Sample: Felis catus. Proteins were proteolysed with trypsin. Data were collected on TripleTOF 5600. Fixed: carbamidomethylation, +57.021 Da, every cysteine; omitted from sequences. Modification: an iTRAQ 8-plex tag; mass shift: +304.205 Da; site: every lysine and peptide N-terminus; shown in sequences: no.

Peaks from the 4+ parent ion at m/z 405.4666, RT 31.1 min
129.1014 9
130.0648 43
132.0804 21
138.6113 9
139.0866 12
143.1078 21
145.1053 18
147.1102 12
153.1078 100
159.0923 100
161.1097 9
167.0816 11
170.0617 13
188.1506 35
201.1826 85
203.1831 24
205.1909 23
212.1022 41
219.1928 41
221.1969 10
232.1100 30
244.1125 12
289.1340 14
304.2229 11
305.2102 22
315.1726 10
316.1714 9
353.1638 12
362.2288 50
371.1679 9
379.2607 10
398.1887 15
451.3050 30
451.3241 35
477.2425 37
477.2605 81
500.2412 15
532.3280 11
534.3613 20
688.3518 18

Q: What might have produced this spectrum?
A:
- GDPNWFM[+15.9949]K (prob. 98%)

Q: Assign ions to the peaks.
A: 159.0923 immonium W, 305.2102 whole tag, 362.2288 b(1), 451.3241 y(1), 477.2605 b(2), 688.3518 b(4)

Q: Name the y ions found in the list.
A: y1.